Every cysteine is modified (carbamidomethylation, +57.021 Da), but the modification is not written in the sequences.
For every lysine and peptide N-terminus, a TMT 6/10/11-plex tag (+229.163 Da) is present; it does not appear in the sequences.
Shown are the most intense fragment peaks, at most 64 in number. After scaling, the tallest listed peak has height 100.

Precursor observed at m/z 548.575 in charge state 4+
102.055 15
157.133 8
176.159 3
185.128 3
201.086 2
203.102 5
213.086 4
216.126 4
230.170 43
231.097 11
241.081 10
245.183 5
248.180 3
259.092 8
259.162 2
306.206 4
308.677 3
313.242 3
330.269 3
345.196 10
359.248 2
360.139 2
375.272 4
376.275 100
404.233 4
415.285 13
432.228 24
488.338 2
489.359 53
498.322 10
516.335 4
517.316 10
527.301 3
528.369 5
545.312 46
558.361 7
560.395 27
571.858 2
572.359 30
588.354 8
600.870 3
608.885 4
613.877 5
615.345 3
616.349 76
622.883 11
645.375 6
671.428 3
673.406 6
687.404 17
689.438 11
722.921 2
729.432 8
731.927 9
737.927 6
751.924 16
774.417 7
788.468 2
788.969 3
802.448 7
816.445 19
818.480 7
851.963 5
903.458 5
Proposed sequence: DSLALGKTEEEALK
Confidence: 0.99
Runners-up: none
Mods: only the fixed ones
Molecular formula: C88[13C]12H170N19[15N]3O31
Monoisotopic mass: 2190.2716 Da
Matched intensity: 89%
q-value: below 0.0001
Order taken from the database: G6-K7
Peaks accounted for: 376.275 = y1, 489.359 = y2, 245.183 = y2++, 560.395 = y3, 689.438 = y4, 818.480 = y5, 731.927 = y9++, 788.468 = y10++, 345.196 = b1, 432.228 = b2, 545.312 = b3, 616.349 = b4, 729.432 = b5, 572.359 = b7++, 622.883 = b8++, 687.404 = b9++, 751.924 = b10++, 816.445 = b11++, 851.963 = b12++, 359.248 = y1-NH3, 671.428 = y4-H2O, 722.921 = y9-H2O++, 527.301 = b3-H2O, 613.877 = b8-H2O++, 404.233 = a2, 517.316 = a3, 588.354 = a4, 157.133 = int(LA-CO), 185.128 = int(LA), 201.086 = int(EA), 203.102 = int(TE-CO), 213.086 = int(TE-H2O), 231.097 = int(TE), 241.081 = int(EE-H2O), 259.092 = int(EE), 360.139 = int(TEE), 415.285 = int(GK), 498.322 = int(GKT-H2O), 516.335 = int(GKT), 528.369 = int(LGK), 645.375 = int(GKTE), 102.055 = imm. E, 230.170 = whole tag, 788.969 = y10++ iso1

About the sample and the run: Species: Mus musculus. Recorded for this sample: material: CD4+ T cell blasts; extract: streptavidin affinity purification; mixed: p110δ-AviTag vs control pull-down, unstimulated vs TCR-stimulated. The protein sample was treated with trypsin for digestion. Spectra from Q Exactive Plus, fragmentation method HCD.